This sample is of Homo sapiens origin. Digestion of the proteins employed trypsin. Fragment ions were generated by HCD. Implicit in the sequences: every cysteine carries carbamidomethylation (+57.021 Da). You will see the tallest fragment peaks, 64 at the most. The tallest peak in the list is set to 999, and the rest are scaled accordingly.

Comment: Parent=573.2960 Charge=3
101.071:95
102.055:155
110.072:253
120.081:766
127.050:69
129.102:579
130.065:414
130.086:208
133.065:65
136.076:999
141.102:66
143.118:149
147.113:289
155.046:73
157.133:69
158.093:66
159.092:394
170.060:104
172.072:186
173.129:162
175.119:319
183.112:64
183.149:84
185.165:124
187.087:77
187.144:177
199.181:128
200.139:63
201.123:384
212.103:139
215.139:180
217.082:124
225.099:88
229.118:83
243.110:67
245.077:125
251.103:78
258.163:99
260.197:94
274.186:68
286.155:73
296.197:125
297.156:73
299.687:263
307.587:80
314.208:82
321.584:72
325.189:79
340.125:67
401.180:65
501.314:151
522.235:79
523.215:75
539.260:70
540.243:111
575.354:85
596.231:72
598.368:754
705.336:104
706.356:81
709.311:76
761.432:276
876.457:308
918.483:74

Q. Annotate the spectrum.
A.
175.12 y1 +R
274.19 y2 +V
501.31 y4 +NI
598.37 y5 +P
299.69 y5^2
761.43 y6 +Y
876.46 y7 +D
172.07 b2 +GN
243.11 b3 +A
158.09 y1-NH3
155.05 b2-NH3
225.10 b3-H2O
340.13 b4-NH3
539.26 b6-H2O
540.24 b6-NH3
325.19 int. PNI
401.18 int. WVD
136.08 imm Y
159.09 imm W

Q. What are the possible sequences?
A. GNANTVWVDYPNIVR
How sure: 99%
Other possibilities: none close

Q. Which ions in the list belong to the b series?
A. b2 and b3.

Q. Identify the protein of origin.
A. Pyruvate kinase PKLR (PKLR, P30613), residues 195 to 209.

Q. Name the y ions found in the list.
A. y1, y2, y4, y5, y6 and y7.